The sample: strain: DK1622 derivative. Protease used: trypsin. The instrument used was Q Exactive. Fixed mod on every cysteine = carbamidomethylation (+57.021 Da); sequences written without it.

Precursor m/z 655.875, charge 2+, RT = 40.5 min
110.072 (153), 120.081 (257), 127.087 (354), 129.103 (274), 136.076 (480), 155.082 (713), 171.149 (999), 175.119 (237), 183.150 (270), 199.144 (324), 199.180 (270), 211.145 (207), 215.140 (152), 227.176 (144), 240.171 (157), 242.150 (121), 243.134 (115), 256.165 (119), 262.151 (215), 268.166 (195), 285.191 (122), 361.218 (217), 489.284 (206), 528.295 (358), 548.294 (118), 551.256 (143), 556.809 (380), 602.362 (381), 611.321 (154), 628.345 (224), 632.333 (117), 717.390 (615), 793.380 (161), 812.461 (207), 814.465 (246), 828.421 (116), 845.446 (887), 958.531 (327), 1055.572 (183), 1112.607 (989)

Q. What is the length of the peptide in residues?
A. The peptide has 12 residues.

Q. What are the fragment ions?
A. 171.149 = a2, 1112.607 = y10, 845.446 = y7, 155.082 = GP internal, 717.390 = y6, 602.362 = y5, 556.809 = y10(2+), 528.295 = y9(2+), 127.087 = GP-CO internal, 958.531 = y8, 199.144 = b2, 183.150 = PL-CO internal, 175.119 = y1, 361.218 = y3, 262.151 = y2, 211.145 = PL internal, 268.166 = GPL internal, 242.150 = LQ internal, 256.165 = b3, 548.294 = y10-NH3(2+), 828.421 = y7-NH3

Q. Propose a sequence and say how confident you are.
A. {"VVGPLQDLQVSR": 0.99}

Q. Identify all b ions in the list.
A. b2 and b3.